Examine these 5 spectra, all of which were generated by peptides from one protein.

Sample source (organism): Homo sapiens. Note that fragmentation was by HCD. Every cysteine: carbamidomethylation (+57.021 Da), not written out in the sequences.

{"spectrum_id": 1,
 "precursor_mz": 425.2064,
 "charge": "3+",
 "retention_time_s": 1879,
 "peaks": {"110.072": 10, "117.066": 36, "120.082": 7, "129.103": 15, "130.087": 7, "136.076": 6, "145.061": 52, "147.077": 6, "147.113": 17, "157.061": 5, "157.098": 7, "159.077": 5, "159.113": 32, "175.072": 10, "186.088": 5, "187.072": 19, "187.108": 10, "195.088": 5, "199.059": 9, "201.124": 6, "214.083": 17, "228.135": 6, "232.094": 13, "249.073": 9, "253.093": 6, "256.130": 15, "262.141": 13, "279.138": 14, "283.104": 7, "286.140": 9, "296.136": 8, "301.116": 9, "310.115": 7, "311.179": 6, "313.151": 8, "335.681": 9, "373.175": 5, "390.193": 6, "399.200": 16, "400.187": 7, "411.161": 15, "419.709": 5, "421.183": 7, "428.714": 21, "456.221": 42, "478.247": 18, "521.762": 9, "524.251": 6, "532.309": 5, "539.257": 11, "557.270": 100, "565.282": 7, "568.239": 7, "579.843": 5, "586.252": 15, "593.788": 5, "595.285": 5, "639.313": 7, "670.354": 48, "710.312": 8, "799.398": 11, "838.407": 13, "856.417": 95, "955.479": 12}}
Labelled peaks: 147.113: y1 +K | 262.141: y2 +N[Deamidated] | 399.200: y3 +H | 456.221: y4 +G | 557.270: y5 +T | 279.138: y5++ | 670.354: y6 +I | 335.681: y6++ | 799.398: y7 +E | 856.417: y8 +G | 428.714: y8++ | 955.479: y9 +V | 478.247: y9++ | 521.762: y10++ +S | 565.282: y11++ +S | 593.788: y12++ +G | 145.061: b2 +SG | 232.094: b3 +S | 129.103: y1-H2O | 130.087: y1-NH3 | 539.257: y5-H2O | 838.407: y8-H2O | 419.709: y8-H2O++ | 214.083: b3-H2O | 301.116: b4-H2O | 400.187: b5-H2O | 586.252: b7-H2O | 117.066: a2 | 147.077: internal SS-CO | 157.061: internal SS-H2O | 157.098: internal VG | 159.077: internal TG | 159.113: internal SV-CO | 175.072: internal SS | 187.072: internal GE | 187.108: internal SV | 195.088: internal GH | 253.093: internal HN[Deamidated] | 286.140: internal VGE | 296.136: internal TGH | 310.115: internal GHN[Deamidated] | 373.175: internal SVGE | 411.161: internal TGHN[Deamidated] | 110.072: imm H
Sequences that fit:
1. SGSSVGEITGHN[Deamidated]K 0.99

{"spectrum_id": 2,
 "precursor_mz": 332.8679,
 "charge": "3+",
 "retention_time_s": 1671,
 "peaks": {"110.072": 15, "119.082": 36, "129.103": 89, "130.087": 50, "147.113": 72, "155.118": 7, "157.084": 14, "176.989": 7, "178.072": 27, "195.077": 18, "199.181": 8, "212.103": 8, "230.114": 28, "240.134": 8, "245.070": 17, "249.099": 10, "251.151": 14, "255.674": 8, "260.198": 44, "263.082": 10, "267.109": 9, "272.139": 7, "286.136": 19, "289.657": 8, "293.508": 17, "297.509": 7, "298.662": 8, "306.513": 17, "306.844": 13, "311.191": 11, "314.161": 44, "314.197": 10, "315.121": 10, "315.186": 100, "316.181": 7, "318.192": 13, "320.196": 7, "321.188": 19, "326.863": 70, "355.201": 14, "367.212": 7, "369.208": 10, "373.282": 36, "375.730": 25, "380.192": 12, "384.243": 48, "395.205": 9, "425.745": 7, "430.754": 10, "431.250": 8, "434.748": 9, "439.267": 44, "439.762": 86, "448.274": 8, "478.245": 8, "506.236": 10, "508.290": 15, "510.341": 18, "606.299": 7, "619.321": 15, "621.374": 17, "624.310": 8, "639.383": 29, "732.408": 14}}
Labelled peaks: 147.113: y1 +K | 260.198: y2 +L | 373.282: y3 +L | 510.341: y4 +H | 255.674: y4++ | 639.383: y5 +E | 320.196: y5++ | 384.243: y6++ +K | 448.274: y7++ +Q | 230.114: b2 +TQ | 624.310: b5 +KEH | 425.745: b7++ +LL | 129.103: y1-H2O | 130.087: y1-NH3 | 621.374: y5-H2O | 311.191: y5-H2O++ | 375.730: y6-NH3++ | 439.267: y7-H2O++ | 439.762: y7-NH3++ | 212.103: b2-H2O | 606.299: b5-H2O | 326.863: prec-H2O+++ | 249.099: internal EH-H2O | 251.151: internal HL | 267.109: internal EH | 380.192: internal EHL | 395.205: internal KEH | 508.290: internal KEHL | 110.072: imm H
Sequences that fit:
1. TQKEHLLK 0.99

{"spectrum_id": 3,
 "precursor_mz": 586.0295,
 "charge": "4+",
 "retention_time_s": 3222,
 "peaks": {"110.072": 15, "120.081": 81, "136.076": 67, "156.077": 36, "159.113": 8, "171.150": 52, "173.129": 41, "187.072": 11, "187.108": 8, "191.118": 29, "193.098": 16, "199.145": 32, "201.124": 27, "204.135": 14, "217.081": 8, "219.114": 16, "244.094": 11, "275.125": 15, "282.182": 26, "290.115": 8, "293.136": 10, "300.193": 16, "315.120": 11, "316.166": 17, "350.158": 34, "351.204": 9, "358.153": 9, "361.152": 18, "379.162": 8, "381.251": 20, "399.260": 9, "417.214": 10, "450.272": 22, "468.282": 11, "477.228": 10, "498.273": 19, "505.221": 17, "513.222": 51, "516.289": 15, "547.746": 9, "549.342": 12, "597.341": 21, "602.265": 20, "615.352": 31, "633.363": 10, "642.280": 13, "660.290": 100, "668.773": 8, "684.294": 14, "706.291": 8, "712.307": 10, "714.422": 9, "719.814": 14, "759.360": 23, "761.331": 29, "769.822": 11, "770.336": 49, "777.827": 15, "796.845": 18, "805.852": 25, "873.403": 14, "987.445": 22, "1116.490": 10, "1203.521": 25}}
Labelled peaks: 156.077: y1 +H | 293.136: y2 +H | 350.158: y3 +G | 513.222: y4 +Y | 660.290: y5 +F | 759.360: y6 +V | 873.403: y7 +N | 987.445: y8 +N | 1116.490: y9 +E | 1203.521: y10 +S | 602.265: y10++ | 712.307: y12++ +GY | 769.822: y13++ +D | 199.145: b2 +VV | 300.193: b3 +T | 399.260: b4 +V | 633.363: b6 +FS | 275.125: y2-H2O | 282.182: b3-H2O | 381.251: b4-H2O | 615.352: b6-H2O | 714.422: b7-H2O | 171.150: a2 | 159.113: internal SV-CO | 173.129: internal VT-CO | 187.072: internal AD | 187.108: internal SV | 201.124: internal VT | 217.081: internal SE | 244.094: internal EN | 358.153: internal YGH | 505.221: internal FYGH | 110.072: imm H | 120.081: imm F | 136.076: imm Y
Sequences that fit:
1. VVTVFSVADGYSENNVFYGHH 0.99

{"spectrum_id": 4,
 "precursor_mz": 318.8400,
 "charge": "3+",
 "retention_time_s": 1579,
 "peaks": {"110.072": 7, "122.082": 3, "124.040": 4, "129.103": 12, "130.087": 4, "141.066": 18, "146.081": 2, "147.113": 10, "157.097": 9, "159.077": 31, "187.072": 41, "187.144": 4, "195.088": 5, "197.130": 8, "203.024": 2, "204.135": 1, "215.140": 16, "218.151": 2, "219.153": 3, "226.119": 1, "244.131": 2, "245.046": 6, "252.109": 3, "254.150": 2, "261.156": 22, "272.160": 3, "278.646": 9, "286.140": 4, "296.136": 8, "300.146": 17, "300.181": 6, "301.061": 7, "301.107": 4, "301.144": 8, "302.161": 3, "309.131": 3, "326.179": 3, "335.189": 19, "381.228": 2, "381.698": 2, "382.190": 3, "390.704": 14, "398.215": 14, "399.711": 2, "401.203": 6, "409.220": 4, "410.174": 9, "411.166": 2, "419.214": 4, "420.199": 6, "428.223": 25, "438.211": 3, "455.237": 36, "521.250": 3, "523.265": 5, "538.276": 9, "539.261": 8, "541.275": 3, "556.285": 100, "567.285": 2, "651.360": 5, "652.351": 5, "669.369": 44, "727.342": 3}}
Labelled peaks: 147.113: y1 +K | 261.156: y2 +N | 398.215: y3 +H | 455.237: y4 +G | 556.285: y5 +T | 278.646: y5++ | 669.369: y6 +I | 335.189: y6++ | 399.711: y7++ +E | 428.223: y8++ +G | 157.097: b2 +VG | 286.140: b3 +E | 130.087: y1-NH3 | 244.131: y2-NH3 | 438.211: y4-NH3 | 538.276: y5-H2O | 539.261: y5-NH3 | 651.360: y6-H2O | 326.179: y6-H2O++ | 390.704: y7-H2O++ | 419.214: y8-H2O++ | 129.103: a2 | 141.066: internal TG-H2O | 159.077: internal TG | 187.072: internal GE | 187.144: internal IT-CO | 195.088: internal GH | 197.130: internal IT-H2O | 215.140: internal IT | 252.109: internal HN | 254.150: internal ITG-H2O | 272.160: internal ITG | 296.136: internal TGH | 309.131: internal GHN | 401.203: internal GEIT | 409.220: internal ITGH | 110.072: imm H
Sequences that fit:
1. VGEITGHNK 0.99

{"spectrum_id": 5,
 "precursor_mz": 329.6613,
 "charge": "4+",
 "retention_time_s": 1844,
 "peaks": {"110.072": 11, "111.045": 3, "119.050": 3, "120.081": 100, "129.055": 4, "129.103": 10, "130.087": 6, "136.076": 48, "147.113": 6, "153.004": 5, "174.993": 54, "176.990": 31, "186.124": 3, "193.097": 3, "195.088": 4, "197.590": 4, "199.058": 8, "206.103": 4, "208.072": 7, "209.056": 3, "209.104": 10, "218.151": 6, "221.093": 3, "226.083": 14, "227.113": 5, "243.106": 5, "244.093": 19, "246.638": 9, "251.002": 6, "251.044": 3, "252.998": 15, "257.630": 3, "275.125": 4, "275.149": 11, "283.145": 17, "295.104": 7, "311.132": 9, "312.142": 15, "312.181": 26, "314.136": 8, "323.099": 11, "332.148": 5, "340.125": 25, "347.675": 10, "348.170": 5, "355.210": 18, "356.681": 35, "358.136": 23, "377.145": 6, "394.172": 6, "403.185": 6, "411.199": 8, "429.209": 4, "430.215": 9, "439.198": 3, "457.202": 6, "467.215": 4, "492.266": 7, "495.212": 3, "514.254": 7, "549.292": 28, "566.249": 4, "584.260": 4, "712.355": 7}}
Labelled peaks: 147.113: y1 +K | 218.151: y2 +A | 355.210: y3 +H | 492.266: y4 +H | 246.638: y4++ | 549.292: y5 +G | 275.149: y5++ | 712.355: y6 +Y | 356.681: y6++ | 430.215: y7++ +F | 244.093: b2 +EN | 358.136: b3 +N | 457.202: b4 +V | 129.103: y1-H2O | 130.087: y1-NH3 | 348.170: y6-NH3++ | 226.083: b2-H2O | 340.125: b3-H2O | 439.198: b4-H2O | 429.209: a4 | 193.097: internal YG-CO | 195.088: internal GH | 209.104: internal HA | 221.093: internal YG | 275.125: internal HH | 332.148: internal GHH | 403.185: internal GHHA | 495.212: internal YGHH | 110.072: imm H | 120.081: imm F | 136.076: imm Y
Sequences that fit:
1. ENNVFYGHHAK 0.99

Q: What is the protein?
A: WD repeat-containing protein 1 (WDR1, O75083).

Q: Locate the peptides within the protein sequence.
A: TQKEHLLK (88-95), SGSSVGEITGHNK (135-147), VGEITGHNK (139-147), VVTVFSVADGYSENNVFYGHH (512-532), ENNVFYGHHAK (524-534).

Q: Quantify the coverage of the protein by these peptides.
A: Together they cover 44 out of 606 residues (7%).